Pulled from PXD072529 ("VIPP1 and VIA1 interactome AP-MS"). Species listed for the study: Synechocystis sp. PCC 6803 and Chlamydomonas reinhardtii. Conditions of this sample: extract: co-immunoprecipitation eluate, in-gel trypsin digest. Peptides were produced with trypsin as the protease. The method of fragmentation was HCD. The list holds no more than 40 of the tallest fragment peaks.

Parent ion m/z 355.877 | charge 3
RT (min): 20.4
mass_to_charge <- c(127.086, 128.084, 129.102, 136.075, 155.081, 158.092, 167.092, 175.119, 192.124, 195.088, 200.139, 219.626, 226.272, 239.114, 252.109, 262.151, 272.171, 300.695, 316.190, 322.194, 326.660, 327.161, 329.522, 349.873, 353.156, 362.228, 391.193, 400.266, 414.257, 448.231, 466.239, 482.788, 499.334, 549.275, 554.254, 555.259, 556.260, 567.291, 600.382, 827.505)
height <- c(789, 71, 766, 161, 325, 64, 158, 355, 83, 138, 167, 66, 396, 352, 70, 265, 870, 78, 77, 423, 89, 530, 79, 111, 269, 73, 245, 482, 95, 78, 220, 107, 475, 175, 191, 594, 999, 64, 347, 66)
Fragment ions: [(175.12, "y1 +R"), (272.17, "y2 +P"), (400.27, "y3 +K"), (499.33, "y4 +V"), (600.38, "y5 +T"), (300.70, "y5²⁺"), (827.51, "y7 +NL"), (414.26, "y7²⁺"), (482.79, "y8²⁺ +H"), (322.19, "y8³⁺"), (239.11, "b2 +TH"), (353.16, "b3 +N"), (466.24, "b4 +L"), (567.29, "b5 +T"), (158.09, "y1-NH3"), (192.12, "y3-NH3²⁺"), (448.23, "b4-H2O"), (549.28, "b5-H2O"), (349.87, "precursor-H2O³⁺")]
Hits:
* THNLTVKPR, probability 0.99
Elemental formula: C46H80N16O13 | Share of listed intensity explained: 43% | Bonds covered: 8 of 8 | Organism: Chlamydomonas reinhardtii | Measured neutral mass: 1064.609 Da | Residues whose order the peaks leave open: none